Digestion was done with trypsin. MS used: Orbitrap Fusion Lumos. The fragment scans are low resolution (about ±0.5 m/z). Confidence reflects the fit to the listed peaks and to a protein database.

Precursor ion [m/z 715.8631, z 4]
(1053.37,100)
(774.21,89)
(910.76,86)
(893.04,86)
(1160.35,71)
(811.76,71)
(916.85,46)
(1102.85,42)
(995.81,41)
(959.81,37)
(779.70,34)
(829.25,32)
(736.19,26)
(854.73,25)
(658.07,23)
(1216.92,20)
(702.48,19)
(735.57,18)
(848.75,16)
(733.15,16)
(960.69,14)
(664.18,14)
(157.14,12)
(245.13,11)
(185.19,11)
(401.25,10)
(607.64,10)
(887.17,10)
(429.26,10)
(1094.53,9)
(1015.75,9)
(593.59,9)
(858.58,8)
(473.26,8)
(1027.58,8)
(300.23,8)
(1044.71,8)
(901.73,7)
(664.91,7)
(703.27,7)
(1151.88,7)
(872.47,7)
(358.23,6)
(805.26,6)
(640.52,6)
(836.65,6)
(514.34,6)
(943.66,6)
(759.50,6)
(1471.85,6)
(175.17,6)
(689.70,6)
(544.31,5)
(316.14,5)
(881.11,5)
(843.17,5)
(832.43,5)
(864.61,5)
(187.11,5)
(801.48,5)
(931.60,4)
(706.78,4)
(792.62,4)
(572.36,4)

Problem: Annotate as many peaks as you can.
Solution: 157.14 -> a2+ or y1-H2O+, 175.17 -> y1+, 185.19 -> b2+, 300.23 -> b3+, 401.25 -> a4+, 429.26 -> b4+, 593.59 -> y11++, 607.64 -> y16+++, 640.52 -> y17+++, 658.07 -> y12++ or y18-H2O+++, 664.18 -> y18+++, 702.48 -> y19+++, 735.57 -> y20+++, 774.21 -> b14++, 779.70 -> y14++, 811.76 -> y22+++, 829.25 -> y15++, 854.73 -> y23+++, 858.58 -> y8+, 887.17 -> y24-H2O+++ or y24-NH3+++, 893.04 -> y24+++, 910.76 -> y16++, 916.85 -> y25+++, 959.81 -> y17++, 995.81 -> y18++, 1053.37 -> y19++, 1102.85 -> y20++, 1160.35 -> y21++, 1216.92 -> y22++

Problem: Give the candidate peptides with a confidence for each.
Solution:
- LADELDVDAVYVKDEGRNPTGTVLDR	0.99

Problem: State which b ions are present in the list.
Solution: b2, b3, b4 and b14.

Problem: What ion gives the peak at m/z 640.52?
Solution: The annotation at m/z 640.52 is y17+++, which stands for the last 17 residues (VYVKDEGRNPTGTVLDR), charge 3+.

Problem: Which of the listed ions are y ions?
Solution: y1, y8, y11, y14, y15, y16, y17, y18, y19, y20, y21, y22, y23, y24 and y25.

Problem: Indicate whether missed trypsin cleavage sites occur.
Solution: After K13 and R17; 2 in total.